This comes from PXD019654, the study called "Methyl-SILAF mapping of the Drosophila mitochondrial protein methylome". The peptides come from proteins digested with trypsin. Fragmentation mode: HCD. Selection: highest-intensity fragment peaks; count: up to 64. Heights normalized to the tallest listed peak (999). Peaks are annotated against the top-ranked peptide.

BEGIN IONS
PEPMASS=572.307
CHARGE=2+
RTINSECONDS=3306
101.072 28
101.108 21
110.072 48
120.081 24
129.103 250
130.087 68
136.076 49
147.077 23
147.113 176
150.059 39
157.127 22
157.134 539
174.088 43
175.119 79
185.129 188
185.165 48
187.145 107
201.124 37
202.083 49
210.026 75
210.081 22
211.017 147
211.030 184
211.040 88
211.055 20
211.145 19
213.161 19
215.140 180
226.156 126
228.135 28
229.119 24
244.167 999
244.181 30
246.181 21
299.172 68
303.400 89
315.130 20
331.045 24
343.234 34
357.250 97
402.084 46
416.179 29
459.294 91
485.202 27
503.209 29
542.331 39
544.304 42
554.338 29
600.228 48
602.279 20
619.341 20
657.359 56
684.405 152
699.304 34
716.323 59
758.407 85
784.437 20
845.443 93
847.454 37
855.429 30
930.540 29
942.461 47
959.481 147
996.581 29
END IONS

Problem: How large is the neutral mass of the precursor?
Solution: Evaluating 2 × (m/z − 1.00728) gives 1142.599 Da.

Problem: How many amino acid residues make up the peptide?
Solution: 12 residues in total.

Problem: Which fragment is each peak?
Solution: 147.113 y1 +K, 244.167 y2 +P, 343.234 y3 +V, 542.331 y6 +GAA, 657.359 y7 +D, 758.407 y8 +T, 845.443 y9 +S, 959.481 y10 +N, 185.129 b2 +AI, 299.172 b3 +N, 602.279 b6 +STD, 129.103 y1-H2O, 130.087 y1-NH3, 226.156 y2-H2O, 942.461 y10-NH3, 157.134 a2, 174.088 int. NS-CO, 202.083 int. NS, 228.135 int. IN, 315.130 int. DGAA, 101.108 Imm-K

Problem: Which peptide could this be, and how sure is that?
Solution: AINSTDGAAVPK
Confidence: almost certain
Lower-ranked matches: -

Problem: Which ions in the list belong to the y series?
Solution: y1, y2, y3, y6, y7, y8, y9 and y10.